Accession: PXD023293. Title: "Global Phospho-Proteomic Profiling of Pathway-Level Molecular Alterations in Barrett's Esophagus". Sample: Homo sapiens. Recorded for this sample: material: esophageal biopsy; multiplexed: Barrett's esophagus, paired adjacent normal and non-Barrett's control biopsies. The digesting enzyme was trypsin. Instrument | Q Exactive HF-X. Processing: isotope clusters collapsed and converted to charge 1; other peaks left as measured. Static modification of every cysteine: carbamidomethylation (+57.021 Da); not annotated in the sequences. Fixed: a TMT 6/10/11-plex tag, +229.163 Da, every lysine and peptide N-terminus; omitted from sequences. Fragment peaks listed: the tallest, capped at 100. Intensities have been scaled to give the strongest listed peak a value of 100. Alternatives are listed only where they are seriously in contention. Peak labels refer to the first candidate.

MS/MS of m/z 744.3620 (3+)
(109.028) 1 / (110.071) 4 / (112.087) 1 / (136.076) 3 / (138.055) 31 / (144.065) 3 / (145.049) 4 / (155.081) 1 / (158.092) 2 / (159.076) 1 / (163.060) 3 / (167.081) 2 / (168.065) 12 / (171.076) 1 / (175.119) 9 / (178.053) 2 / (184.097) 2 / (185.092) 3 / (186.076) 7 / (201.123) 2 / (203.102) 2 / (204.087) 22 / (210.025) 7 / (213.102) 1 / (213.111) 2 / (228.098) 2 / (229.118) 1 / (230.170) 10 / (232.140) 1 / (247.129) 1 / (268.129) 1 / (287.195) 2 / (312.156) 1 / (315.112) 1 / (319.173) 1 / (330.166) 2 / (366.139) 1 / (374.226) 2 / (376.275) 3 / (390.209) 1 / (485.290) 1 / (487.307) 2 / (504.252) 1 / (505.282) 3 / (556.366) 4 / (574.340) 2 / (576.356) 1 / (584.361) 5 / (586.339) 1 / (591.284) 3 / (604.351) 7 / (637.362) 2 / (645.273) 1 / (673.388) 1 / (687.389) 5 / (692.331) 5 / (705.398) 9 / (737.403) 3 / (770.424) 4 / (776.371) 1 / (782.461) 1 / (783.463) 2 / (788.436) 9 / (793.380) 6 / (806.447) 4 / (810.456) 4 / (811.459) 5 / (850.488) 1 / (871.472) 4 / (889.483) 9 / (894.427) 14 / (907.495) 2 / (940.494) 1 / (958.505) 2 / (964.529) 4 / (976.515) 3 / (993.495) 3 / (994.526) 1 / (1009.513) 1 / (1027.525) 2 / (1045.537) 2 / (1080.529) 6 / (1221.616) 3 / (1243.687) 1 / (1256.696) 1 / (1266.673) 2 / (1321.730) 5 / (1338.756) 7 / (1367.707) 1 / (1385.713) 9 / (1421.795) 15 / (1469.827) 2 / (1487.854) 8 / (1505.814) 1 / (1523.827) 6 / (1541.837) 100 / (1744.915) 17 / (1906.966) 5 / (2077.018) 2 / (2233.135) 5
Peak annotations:
imm. R-NH3: 112.087
imm. Y: 136.076
HexNAc fragment oxonium: 138.055
HexNAc fragment oxonium: 144.065
y1-NH3: 158.092
HexNAc-2H2O oxonium: 168.065
y1: 175.119
HexNAc-H2O oxonium: 186.076
int(SL): 201.123
HexNAc oxonium: 204.087
tag ion: 230.170
HexHexNAc oxonium: 366.139
b2: 374.226
b3: 487.307
b4: 574.340
b5: 737.403
b6: 850.488
b7: 964.529
Y0: 1338.756
Y1: 1541.837
Y2: 1744.915
Y3: 1906.966
ID: GSLSYLN(HexNAc2Hex3)VTR
P(correct): 90%
Calculated mass: 2230.0678 Da
Precursor mass error: -1.6 ppm
Intensity explained: 49%
Bond coverage: 7 of 9
Protein: Cathepsin D (CTSD, P07339)
Taxon: Homo sapiens
Neutral mass: 2230.064 Da